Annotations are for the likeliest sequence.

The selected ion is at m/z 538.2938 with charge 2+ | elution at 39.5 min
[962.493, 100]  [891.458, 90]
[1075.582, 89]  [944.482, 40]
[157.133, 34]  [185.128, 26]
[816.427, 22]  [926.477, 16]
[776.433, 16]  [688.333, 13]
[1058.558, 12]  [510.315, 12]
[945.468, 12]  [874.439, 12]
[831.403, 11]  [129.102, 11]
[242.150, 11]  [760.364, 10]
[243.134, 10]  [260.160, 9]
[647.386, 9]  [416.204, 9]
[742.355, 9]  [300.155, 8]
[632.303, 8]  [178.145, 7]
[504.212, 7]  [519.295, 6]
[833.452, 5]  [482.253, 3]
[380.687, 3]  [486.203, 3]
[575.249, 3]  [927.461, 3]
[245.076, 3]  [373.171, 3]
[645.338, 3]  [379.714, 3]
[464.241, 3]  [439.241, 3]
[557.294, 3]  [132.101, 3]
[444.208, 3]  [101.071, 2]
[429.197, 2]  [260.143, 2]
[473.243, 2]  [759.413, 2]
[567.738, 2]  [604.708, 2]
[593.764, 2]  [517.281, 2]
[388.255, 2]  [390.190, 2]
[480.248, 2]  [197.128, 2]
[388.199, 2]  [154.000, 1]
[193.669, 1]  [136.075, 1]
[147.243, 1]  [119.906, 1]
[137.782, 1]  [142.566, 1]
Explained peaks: {"y8": 962.493, "y7": 891.458, "parent": 1075.582, "b8": 944.482, "a2": 157.133, "b2": 185.128, "b7": 816.427, "b8-H2O": 926.477, "y6": 776.433, "b6": 688.333, "y8-NH3": 945.468, "y7-NH3": 874.439, "y2-H2O": 242.150, "y2-NH3": 243.134, "y2": 260.160, "y5": 647.386, "b3": 300.155, "internal DEKM": 504.212, "y4": 519.295, "b8-NH3": 927.461, "internal DE": 245.076, "internal DEK": 373.171, "y6-H2O^2": 379.714, "b5": 557.294, "y1": 132.101, "internal ADEK": 444.208, "imm(Q)": 101.071, "b4": 429.197, "internal KM": 260.143, "y8-NH3^2": 473.243, "internal EKMK": 517.281, "y3": 388.255, "internal MKQ": 388.199}
First choice: LADEKMKQL (99%)
Mods: none | Chemical formula: C46H82N12O15S | Theoretical neutral mass: 1074.5743 Da | Mass error: -1.2 ppm | Explained intensity: 80% | Cleavages seen: 8 of 8 | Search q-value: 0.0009 | From protein: E3 ubiquitin-protein ligase TRIM35 (TRIM35, Q9UPQ4) | Measured neutral mass: 1074.573 Da | Residues whose order the peaks leave open: none

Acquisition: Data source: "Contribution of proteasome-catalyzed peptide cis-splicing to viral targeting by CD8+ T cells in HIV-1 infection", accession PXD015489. Species: Homo sapiens. The sample: strain: CD4.221 HLA-C*03:03 transfectant; material: B cell line cells; treatment: HIV-1 NL4-3 infection; extract: HLA class I-bound peptides (W6/32 immunoprecipitation). Protease: none. Tandem mass spectra were obtained on Orbitrap Fusion Lumos.